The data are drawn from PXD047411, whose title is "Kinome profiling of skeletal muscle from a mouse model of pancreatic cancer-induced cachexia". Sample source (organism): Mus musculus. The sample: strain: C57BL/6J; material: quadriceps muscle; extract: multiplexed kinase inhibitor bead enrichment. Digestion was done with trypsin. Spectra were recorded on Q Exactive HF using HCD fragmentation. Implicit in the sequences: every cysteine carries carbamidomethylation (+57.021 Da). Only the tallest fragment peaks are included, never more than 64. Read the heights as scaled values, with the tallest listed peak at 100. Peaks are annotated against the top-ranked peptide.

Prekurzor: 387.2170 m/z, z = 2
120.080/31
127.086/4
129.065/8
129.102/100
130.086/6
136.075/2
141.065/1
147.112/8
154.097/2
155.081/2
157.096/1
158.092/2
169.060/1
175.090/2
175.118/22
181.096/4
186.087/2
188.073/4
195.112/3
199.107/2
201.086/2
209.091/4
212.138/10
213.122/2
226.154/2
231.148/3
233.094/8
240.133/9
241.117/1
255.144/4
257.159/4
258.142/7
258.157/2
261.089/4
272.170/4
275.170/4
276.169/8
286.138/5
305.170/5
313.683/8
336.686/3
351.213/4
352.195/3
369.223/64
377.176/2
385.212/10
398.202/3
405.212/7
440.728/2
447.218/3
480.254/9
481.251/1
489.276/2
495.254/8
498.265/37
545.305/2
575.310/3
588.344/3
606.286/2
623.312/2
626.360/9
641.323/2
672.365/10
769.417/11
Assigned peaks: 120.080 = F immonium, 158.092 = y1-NH3, 175.118 = y1, 258.157 = y2-H2O, 276.169 = y2, 305.170 = y6-NH3++, 313.683 = y6++, 480.254 = b5-H2O, 498.265 = b5, 626.360 = y6
Interpretation: FPGPVTR, probability 45%; alternatively GQVNVTR, probability 15%
Measured neutral mass: 772.419 Da